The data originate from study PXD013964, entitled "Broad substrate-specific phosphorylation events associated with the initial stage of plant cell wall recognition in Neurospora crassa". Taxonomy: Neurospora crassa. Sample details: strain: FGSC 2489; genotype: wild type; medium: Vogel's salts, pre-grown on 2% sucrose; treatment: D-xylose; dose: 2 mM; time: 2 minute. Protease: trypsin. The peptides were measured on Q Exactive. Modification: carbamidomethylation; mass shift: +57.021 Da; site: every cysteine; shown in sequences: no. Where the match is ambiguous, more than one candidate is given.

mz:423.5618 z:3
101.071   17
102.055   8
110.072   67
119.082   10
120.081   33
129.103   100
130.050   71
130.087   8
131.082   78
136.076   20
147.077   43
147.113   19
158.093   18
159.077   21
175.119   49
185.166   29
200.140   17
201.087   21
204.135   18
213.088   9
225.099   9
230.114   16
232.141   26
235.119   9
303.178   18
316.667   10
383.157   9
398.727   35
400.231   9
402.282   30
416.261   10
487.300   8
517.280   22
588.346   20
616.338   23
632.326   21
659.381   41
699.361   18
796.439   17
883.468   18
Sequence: SANLSHAADKVR
Certainty: confident, 99%
Competing matches: none found
Mods: none | Molecular formula: C52H89N19O18 | Monoisotopic mass: 1267.6633 Da | Bond coverage: 7 of 11 | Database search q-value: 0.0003 | Source protein: Nitrilase (NCU06726, Q1K6W7) | Protein positions: 79-90 | Species: Neurospora crassa | Residues whose order the peaks leave open: S1-A2, N3-L4, A8-D9, K10-V11
Identified fragments:
- 175.119: y1 +R
- 402.282: y3 +KV
- 588.346: y5 +AD
- 659.381: y6 +A
- 796.439: y7 +H
- 398.727: y7^2+
- 883.468: y8 +S
- 159.077: b2 +SA
- 158.093: y1-NH3
- 131.082: a2
- 110.072: imm H